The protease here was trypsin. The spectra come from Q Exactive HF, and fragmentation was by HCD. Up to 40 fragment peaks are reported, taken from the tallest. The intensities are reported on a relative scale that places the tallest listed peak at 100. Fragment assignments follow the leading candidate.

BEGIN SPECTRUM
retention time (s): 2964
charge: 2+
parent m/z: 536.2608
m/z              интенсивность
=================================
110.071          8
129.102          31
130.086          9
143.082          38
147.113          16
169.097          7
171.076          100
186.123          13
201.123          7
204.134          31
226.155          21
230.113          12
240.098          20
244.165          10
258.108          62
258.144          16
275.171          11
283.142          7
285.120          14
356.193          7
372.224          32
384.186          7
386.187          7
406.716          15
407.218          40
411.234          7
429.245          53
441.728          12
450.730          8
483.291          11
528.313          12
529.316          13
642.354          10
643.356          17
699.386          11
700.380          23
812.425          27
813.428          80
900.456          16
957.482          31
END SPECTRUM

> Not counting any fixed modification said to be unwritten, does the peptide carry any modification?
No, none to report.

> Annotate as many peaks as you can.
147.113 y1 +K | 275.171 y2 +Q | 372.224 y3 +P | 699.386 y6 +PVM | 258.108 b3 +DAA | 129.102 y1-H2O | 130.086 y1-NH3 | 258.144 y2-NH3 | 240.098 b3-H2O | 230.113 a3

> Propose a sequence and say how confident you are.
DAADPVMPQK [99%]

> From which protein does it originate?
Nuclear valosin-containing protein-like (NVL, A0A8D1C596), residues 850 to 859.

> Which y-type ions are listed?
y1, y2, y3 and y6.

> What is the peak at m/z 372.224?
At m/z 372.224: y3, corresponding to the last 3 residues (PQK), charge 1+.

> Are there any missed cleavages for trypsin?
None present.